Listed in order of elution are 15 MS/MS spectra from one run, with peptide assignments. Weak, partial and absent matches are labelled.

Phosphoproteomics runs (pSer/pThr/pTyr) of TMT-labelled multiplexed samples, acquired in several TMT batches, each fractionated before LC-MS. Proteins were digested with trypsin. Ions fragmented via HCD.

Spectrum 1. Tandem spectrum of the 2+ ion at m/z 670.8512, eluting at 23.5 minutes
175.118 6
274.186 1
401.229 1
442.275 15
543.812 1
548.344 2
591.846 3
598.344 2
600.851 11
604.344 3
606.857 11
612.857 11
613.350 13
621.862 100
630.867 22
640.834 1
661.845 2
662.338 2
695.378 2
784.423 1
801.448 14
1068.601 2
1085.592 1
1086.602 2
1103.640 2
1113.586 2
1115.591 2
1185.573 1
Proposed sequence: [TMTpro]-SRPSS[Phospho]PAVR (probable)
Share of listed intensity explained: 62%
What each peak is: 175.118 y1 | 274.186 y2 | 442.275 y4 | 548.344 b2 | 695.378 y7-98 | 801.448 b5-98 | 401.229 b5-98^2 | 1068.601 b8-98 | 621.862 parent-98^2 | 661.845 parent-18^2 | 662.338 parent-17^2

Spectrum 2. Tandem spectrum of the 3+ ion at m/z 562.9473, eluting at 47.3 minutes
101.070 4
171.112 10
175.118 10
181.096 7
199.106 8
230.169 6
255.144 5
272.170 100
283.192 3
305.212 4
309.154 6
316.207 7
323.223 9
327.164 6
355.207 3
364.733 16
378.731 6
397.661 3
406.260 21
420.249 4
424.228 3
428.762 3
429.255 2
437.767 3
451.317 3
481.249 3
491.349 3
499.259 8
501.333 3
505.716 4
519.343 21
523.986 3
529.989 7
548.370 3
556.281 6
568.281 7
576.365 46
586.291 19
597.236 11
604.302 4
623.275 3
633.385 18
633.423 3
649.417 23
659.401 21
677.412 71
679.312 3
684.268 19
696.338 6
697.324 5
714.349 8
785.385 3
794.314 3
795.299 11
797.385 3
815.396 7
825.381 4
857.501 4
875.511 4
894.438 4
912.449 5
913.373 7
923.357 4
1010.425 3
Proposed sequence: [TMTpro]-TLGTPTQSGST[Phospho]PR (probable)
Share of listed intensity explained: 77%
What each peak is: 175.118 y1 | 272.170 y2 | 597.236 y5 | 684.268 y6 | 913.373 y8 | 1010.425 y9 | 505.716 y9^2 | 406.260 b1 | 519.343 b2 | 576.365 b3 | 677.412 b4 | 875.511 b6 | 255.144 y2-17 | 355.207 y3-98 | 499.259 y5-98 | 586.291 y6-98 | 714.349 y7-98 | 794.314 y7-18 | 795.299 y7-17 | 397.661 y7-18^2 | 815.396 y8-98 | 912.449 y9-98 | 501.333 b2-18 | 659.401 b4-18 | 857.501 b6-18 | 491.349 a2 | 548.370 a3 | 649.417 a4 | 171.112 int. LG | 181.096 int. TP-18 | 199.106 int. TP | 309.154 int. PTQ-18 | 327.164 int. PTQ | 101.070 imm Q | 305.212 intact tag

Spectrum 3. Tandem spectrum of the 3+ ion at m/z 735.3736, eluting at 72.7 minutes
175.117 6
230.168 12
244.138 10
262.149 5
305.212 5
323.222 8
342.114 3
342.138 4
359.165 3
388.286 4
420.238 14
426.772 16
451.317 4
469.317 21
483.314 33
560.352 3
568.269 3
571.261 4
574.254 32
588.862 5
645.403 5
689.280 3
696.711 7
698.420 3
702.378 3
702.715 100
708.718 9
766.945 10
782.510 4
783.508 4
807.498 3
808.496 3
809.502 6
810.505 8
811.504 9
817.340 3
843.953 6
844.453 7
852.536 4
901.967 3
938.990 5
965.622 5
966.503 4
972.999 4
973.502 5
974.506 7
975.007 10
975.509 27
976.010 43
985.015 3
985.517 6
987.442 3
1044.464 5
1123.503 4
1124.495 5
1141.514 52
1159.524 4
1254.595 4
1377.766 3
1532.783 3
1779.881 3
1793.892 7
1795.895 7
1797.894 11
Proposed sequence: [TMTpro]-DK[TMTpro]IPGGLQDSQDS[Phospho]R (probable)
Share of listed intensity explained: 55%
What each peak is: 175.117 y1 | 342.114 y2 | 420.238 b1 | 852.536 b2 | 426.772 b2^2 | 965.622 b3 | 483.314 b3^2 | 560.352 b5^2 | 588.862 b6^2 | 645.403 b7^2 | 766.945 b9^2 | 244.138 y2-98 | 359.165 y3-98 | 574.254 y5-98 | 689.280 y6-98 | 817.340 y7-98 | 987.442 y9-98 | 1044.464 y10-98 | 1141.514 y11-98 | 571.261 y11-98^2 | 1254.595 y12-98 | 843.953 y13-98^2 | 702.715 parent-98^3 | 568.269 int. PGGLQD | 305.212 intact tag | 844.453 y13-98^2+i

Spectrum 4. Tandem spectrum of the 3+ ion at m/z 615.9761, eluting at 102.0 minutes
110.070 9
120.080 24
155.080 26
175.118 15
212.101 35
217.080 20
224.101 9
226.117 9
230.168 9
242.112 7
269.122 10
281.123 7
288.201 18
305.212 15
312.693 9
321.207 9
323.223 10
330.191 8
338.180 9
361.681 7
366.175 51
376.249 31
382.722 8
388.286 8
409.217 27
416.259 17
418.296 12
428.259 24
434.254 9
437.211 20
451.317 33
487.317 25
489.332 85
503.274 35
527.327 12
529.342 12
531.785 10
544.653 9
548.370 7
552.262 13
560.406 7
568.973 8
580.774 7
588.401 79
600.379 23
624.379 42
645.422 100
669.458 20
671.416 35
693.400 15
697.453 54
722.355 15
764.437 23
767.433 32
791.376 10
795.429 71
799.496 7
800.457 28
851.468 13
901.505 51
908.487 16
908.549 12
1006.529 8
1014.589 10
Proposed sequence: [TMTpro]-ALVGPGSAS[Phospho]PVAS[Phospho]IR (probable)
Share of listed intensity explained: 39%
What each peak is: 175.118 y1 | 288.201 y2 | 722.355 y6 | 361.681 y6^2 | 376.249 b1 | 489.332 b2 | 588.401 b3 | 645.422 b4 | 799.496 b6 | 428.259 y4-98 | 527.327 y5-98 | 624.379 y6-98 | 312.693 y6-98^2 | 791.376 y7-98 | 552.262 y11-98^2 | 580.774 y12-98^2 | 560.406 a3 | 212.101 int. GPG | 224.101 int. PGS-18 | 242.112 int. PGS | 305.212 intact tag

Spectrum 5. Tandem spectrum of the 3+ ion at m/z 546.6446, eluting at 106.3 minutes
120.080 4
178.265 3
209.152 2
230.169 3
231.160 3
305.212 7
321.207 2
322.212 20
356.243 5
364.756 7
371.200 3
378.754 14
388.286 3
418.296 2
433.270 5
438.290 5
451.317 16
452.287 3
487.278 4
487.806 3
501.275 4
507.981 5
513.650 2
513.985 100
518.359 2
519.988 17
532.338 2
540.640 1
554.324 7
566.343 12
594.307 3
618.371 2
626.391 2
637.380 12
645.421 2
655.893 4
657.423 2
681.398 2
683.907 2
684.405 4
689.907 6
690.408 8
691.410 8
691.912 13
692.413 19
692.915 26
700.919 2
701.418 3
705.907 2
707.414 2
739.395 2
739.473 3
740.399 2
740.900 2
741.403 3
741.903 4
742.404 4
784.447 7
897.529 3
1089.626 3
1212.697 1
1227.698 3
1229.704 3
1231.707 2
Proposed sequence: [TMTpro]-RLS[Phospho]IFADK[TMTpro] (confident)
Share of listed intensity explained: 50%
What each peak is: 451.317 y1 | 566.343 y2 | 637.380 y3 | 784.447 y4 | 897.529 y5 | 231.160 b1^2 | 371.200 b3^2 | 501.275 b5^2 | 594.307 b7^2 | 322.212 b3-98^2 | 378.754 b4-98^2 | 452.287 b5-98^2 | 487.806 b6-98^2 | 1089.626 b7-98 | 513.985 parent-98^3 | 540.640 parent-18^3 | 120.080 imm F | 305.212 intact tag

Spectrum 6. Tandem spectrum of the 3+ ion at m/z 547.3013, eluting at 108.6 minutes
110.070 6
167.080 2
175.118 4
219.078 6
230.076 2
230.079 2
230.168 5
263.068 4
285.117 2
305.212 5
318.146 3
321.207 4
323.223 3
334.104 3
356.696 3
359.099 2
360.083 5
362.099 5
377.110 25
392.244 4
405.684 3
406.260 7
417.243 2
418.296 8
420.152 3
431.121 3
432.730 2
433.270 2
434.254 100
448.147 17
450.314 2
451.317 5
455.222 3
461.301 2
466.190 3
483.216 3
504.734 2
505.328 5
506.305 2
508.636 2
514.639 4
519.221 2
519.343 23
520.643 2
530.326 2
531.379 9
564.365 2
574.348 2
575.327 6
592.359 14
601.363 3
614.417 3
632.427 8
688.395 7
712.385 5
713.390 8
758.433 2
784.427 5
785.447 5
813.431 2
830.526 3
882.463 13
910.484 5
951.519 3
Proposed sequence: [TMTpro]-LLTPTHS[Phospho]FLAR (confident)
Share of listed intensity explained: 19%
What each peak is: 175.118 y1 | 506.305 y4 | 405.684 y6^2 | 504.734 y8^2 | 418.296 b1 | 531.379 b2 | 632.427 b3 | 830.526 b5 | 575.327 y5-98 | 712.385 y6-98 | 356.696 y6-98^2 | 813.431 y7-98 | 910.484 y8-98 | 614.417 b3-18 | 514.639 parent-98^3 | 110.070 imm H | 305.212 intact tag

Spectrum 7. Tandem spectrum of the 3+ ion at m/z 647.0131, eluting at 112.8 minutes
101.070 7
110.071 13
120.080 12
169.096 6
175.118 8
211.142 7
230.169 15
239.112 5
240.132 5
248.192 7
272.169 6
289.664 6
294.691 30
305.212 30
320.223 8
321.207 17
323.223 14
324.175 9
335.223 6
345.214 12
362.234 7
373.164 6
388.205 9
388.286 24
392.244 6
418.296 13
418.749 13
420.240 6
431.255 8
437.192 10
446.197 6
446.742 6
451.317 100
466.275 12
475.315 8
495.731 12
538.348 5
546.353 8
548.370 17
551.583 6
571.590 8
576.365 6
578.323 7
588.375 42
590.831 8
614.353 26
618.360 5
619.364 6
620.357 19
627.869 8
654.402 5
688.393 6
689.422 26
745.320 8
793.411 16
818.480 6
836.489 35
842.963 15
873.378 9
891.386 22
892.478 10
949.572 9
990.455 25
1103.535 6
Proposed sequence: [TMTpro]-GS[Phospho]FSQVIFTHK[TMTpro] (confident)
Share of listed intensity explained: 58%
What each peak is: 451.317 y1 | 588.375 y2 | 294.691 y2^2 | 689.422 y3 | 345.214 y3^2 | 836.489 y4 | 418.749 y4^2 | 949.572 y5 | 362.234 b1 | 891.386 b5 | 990.455 b6 | 1103.535 b7 | 818.480 y4-18 | 431.255 b2-98 | 578.323 b3-98 | 745.320 b4-18 | 793.411 b5-98 | 873.378 b5-18 | 892.478 b6-98 | 614.353 parent-98^3 | 239.112 int. TH | 101.070 imm Q | 110.071 imm H | 120.080 imm F | 305.212 intact tag

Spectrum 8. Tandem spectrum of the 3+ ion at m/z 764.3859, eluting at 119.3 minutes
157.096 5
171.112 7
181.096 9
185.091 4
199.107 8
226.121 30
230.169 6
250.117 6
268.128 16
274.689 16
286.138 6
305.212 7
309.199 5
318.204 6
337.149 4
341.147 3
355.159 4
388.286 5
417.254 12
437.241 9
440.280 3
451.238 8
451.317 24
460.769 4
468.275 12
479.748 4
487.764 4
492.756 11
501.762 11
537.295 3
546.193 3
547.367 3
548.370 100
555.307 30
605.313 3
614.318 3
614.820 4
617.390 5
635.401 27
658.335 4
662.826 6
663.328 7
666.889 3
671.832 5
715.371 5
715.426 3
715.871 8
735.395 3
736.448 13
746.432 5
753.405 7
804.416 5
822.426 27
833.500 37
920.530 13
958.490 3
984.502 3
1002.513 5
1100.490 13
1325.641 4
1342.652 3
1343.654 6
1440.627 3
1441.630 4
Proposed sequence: [TMTpro]-VRRHS[Phospho]S[Phospho]PSSPTSPK[TMTpro] (unlikely); or [TMTpro]-VRRHSS[Phospho]PSS[Phospho]PTSPK[TMTpro] (unlikely); or [TMTpro]-VRRHSS[Phospho]PS[Phospho]SPTSPK[TMTpro] (unlikely); or [TMTpro]-VRRHS[Phospho]SPS[Phospho]SPTSPK[TMTpro] (unlikely)
The doubt is over which residue is modified.
What each peak is for the leading candidate: 451.317 y1 | 548.370 y2 | 274.689 y2^2 | 635.401 y3 | 318.204 y3^2 | 736.448 y4 | 833.500 y5 | 417.254 y5^2 | 920.530 y6 | 460.769 y6^2 | 617.390 y3-18 | 309.199 y3-18^2 | 501.762 b5-18^2 | 1440.627 b9-18 | 1441.630 b9-17 | 157.096 int. PS-28 | 171.112 int. PT-28 | 181.096 int. PT-18 | 185.091 int. PS | 199.107 int. PT | 268.128 int. SPT-18 | 286.138 int. SPT | 305.212 intact tag

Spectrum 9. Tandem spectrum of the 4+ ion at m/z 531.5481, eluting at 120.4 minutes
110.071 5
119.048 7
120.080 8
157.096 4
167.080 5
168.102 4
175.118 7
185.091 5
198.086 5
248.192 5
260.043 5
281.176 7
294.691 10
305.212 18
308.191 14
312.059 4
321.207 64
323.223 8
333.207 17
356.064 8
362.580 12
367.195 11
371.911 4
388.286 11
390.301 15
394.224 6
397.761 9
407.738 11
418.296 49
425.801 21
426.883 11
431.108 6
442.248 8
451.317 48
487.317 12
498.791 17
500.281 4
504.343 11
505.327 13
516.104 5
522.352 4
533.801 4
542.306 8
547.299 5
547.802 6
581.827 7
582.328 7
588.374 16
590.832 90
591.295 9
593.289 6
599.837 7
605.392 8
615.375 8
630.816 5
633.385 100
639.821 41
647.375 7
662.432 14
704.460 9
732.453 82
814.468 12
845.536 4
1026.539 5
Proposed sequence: [TMTpro]-LSQVLPSLS[Phospho]PEHK[TMTpro] (confident)
Share of listed intensity explained: 66%
What each peak is: 451.317 y1 | 588.374 y2 | 294.691 y2^2 | 814.468 y4 | 407.738 y4^2 | 591.295 y7^2 | 639.821 y8^2 | 426.883 y8^3 | 418.296 b1 | 505.327 b2 | 633.385 b3 | 732.453 b4 | 845.536 b5 | 442.248 y5-98^2 | 498.791 y6-98^2 | 542.306 y7-98^2 | 590.832 y8-98^2 | 630.816 y8-18^2 | 647.375 y9-98^2 | 487.317 b2-18 | 615.375 b3-18 | 390.301 a1 | 605.392 a3 | 704.460 a4 | 157.096 int. PS-28 | 167.080 int. PS-18 | 185.091 int. PS | 110.071 imm H | 305.212 intact tag

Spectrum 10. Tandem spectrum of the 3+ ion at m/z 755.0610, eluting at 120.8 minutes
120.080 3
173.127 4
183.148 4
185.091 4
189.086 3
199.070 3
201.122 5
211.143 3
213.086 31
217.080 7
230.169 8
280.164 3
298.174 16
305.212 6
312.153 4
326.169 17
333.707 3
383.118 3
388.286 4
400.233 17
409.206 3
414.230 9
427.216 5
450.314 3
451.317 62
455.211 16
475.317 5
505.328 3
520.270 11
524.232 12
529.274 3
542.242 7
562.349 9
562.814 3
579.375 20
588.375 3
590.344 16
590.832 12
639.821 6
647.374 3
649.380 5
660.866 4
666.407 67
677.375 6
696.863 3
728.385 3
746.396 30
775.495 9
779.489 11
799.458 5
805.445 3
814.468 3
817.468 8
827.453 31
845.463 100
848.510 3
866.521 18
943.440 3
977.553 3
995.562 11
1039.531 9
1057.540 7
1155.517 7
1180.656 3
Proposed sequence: [TMTpro]-GIDSS[Phospho]VPDIESLSQK[TMTpro] (probable)
Share of listed intensity explained: 70%
What each peak is: 451.317 y1 | 579.375 y2 | 666.407 y3 | 333.707 y3^2 | 779.489 y4 | 866.521 y5 | 995.562 y6 | 660.866 y9^2 | 475.317 b2 | 590.344 b3 | 677.375 b4 | 943.440 b6 | 1155.517 b8 | 649.380 y3-17 | 848.510 y5-18 | 977.553 y6-18 | 746.396 b5-98 | 845.463 b6-98 | 1057.540 b8-98 | 562.349 a3 | 173.127 int. SL-28 | 185.091 int. PD-28 | 189.086 int. ES-28 | 199.070 int. ES-18 | 201.122 int. SL | 213.086 int. PD | 217.080 int. ES | 312.153 int. VPD | 326.169 int. PDI | 455.211 int. PDIE | 542.242 int. PDIES | 305.212 intact tag

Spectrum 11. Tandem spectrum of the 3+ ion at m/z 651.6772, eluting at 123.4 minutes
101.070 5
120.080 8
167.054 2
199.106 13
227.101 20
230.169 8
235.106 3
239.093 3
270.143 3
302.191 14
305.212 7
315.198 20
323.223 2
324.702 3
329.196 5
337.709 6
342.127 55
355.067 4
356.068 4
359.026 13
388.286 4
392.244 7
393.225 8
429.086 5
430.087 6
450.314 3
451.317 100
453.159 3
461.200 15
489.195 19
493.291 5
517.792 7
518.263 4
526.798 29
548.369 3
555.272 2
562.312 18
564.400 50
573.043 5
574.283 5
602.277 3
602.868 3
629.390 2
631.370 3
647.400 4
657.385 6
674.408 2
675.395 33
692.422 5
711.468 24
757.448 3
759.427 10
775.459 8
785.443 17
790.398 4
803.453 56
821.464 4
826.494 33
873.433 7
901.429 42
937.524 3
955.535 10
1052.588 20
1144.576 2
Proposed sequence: [TMTpro]-STS[Phospho]LQPEDFIK[TMTpro] (confident)
Share of listed intensity explained: 72%
What each peak is: 451.317 y1 | 564.400 y2 | 711.468 y3 | 826.494 y4 | 955.535 y5 | 1052.588 y6 | 526.798 y6^2 | 392.244 b1 | 493.291 b2 | 901.429 b5 | 937.524 y5-18 | 517.792 y6-18^2 | 562.312 b3-98 | 675.395 b4-98 | 803.453 b5-98 | 1144.576 b8-98 | 873.433 a5 | 199.106 int. PE-28 | 227.101 int. PE | 342.127 int. PED | 489.195 int. PEDF | 602.277 int. PEDFI | 101.070 imm Q | 120.080 imm F | 305.212 intact tag

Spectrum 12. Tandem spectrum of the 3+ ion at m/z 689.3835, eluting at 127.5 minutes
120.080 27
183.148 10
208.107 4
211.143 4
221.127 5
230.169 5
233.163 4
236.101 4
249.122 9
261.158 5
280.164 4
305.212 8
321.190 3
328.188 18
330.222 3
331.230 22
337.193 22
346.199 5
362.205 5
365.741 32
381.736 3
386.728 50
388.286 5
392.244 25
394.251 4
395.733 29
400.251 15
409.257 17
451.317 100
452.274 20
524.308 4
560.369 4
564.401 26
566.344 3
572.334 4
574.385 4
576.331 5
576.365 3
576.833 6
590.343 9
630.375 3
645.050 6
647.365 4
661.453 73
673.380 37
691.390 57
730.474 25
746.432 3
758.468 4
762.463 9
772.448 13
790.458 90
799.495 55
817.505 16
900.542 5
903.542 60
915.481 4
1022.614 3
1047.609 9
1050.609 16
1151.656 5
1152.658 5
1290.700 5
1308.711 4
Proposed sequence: [TMTpro]-SPTTVLFTSS[Phospho]PIK[TMTpro] (confident)
Share of listed intensity explained: 69%
What each peak is: 451.317 y1 | 564.401 y2 | 661.453 y3 | 331.230 y3^2 | 915.481 y5 | 392.244 b1 | 590.343 b3 | 691.390 b4 | 790.458 b5 | 903.542 b6 | 1050.609 b7 | 1151.656 b8 | 730.474 y4-98 | 365.741 y4-98^2 | 817.505 y5-98 | 409.257 y5-98^2 | 572.334 b3-18 | 673.380 b4-18 | 772.448 b5-18 | 762.463 a5 | 1022.614 a7 | 183.148 int. PI-28 | 211.143 int. PI | 221.127 int. FT-28 | 233.163 int. LF-28 | 249.122 int. FT | 261.158 int. LF | 362.205 int. LFT | 120.080 imm F | 305.212 intact tag | 1152.658 b8+i

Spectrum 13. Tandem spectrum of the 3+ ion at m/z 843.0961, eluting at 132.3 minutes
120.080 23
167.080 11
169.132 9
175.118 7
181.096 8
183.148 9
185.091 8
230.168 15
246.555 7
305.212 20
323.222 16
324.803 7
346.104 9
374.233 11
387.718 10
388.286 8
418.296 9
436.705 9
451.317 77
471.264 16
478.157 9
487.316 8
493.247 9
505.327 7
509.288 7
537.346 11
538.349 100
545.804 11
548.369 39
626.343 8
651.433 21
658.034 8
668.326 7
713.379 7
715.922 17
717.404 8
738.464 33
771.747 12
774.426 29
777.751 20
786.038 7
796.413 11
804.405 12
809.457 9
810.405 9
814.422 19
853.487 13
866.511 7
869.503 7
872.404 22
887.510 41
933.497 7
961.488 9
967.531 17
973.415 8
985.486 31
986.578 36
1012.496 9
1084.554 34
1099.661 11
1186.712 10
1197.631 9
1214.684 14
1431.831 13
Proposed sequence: [TMTpro]-S[Phospho]LTEGLVLDTM[Oxidation]NDSLSK[TMTpro] (likely); or [TMTpro]-SLT[Phospho]EGLVLDTM[Oxidation]NDSLSK[TMTpro] (unlikely)
The doubt is over which residue is modified.
What each peak is for the leading candidate: 451.317 y1 | 538.349 y2 | 651.433 y3 | 738.464 y4 | 853.487 y5 | 967.531 y6 | 872.404 b5 | 985.486 b6 | 1084.554 b7 | 1197.631 b8 | 487.316 b2-98 | 668.326 b3-18 | 717.404 b4-98 | 774.426 b5-98 | 887.510 b6-98 | 986.578 b7-98 | 1099.661 b8-98 | 1214.684 b9-98 | 478.157 int. DTM[Oxidation]N | 305.212 intact tag

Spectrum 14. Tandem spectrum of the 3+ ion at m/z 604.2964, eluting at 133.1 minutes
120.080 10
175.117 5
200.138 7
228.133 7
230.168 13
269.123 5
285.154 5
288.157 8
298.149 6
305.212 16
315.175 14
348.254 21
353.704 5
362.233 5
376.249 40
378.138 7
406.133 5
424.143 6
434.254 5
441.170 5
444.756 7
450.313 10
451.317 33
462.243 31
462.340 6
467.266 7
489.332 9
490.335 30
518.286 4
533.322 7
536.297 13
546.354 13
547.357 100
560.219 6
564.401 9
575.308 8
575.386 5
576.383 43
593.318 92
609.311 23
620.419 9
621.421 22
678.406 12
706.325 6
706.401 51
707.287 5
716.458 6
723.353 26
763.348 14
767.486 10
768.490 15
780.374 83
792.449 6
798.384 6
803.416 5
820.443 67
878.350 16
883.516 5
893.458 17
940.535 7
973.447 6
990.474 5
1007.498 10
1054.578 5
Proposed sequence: [TMTpro]-GSSGLNLGNFFAS[Phospho]R (confident)
Share of listed intensity explained: 51%
What each peak is: 175.117 y1 | 560.219 y4 | 707.287 y5 | 878.350 y7 | 362.233 b1 | 536.297 b3 | 593.318 b4 | 706.401 b5 | 820.443 b6 | 315.175 y3-98 | 462.243 y4-98 | 609.311 y5-98 | 723.353 y6-98 | 780.374 y7-98 | 893.458 y8-98 | 1007.498 y9-98 | 518.286 b3-18 | 575.308 b4-18 | 803.416 b6-17 | 678.406 a5 | 792.449 a6 | 200.138 int. LN-28 | 228.133 int. LN | 285.154 int. GLN | 120.080 imm F | 305.212 intact tag

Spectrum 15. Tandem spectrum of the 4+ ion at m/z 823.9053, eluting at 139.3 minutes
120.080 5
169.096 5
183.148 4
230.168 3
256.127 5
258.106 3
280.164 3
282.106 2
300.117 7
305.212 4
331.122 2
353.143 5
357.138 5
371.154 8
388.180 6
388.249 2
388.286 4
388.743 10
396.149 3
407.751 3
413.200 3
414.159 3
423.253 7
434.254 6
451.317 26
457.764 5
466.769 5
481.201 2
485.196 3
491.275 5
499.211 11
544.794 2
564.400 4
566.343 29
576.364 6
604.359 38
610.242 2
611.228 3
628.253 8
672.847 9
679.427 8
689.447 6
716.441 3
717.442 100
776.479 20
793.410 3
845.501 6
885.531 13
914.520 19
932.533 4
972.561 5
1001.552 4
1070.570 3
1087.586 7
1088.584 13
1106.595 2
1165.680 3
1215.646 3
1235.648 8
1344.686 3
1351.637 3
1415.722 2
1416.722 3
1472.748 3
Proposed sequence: [TMTpro]-EGLLPASDQEAGGPSDIFSSSS[Phospho]PLDK[TMTpro] (confident)
Share of listed intensity explained: 76%
What each peak is: 451.317 y1 | 566.343 y2 | 679.427 y3 | 776.479 y4 | 388.743 y4^2 | 1351.637 y9 | 434.254 b1 | 491.275 b2 | 604.359 b3 | 717.442 b4 | 885.531 b6 | 972.561 b7 | 1087.586 b8 | 1215.646 b9 | 1344.686 b10 | 1415.722 b11 | 1472.748 b12 | 845.501 y5-98 | 423.253 y5-98^2 | 932.533 y6-98 | 466.769 y6-98^2 | 1106.595 y8-98 | 576.364 a3 | 689.447 a4 | 169.096 int. PA | 256.127 int. PAS | 258.106 int. QE | 282.106 int. PSD-18 | 300.117 int. PSD | 331.122 int. SDQ | 357.138 int. GPSD | 371.154 int. PASD | 413.200 int. PSDI | 499.211 int. PASDQ | 628.253 int. PASDQE | 120.080 imm F | 305.212 intact tag | 1416.722 b11+i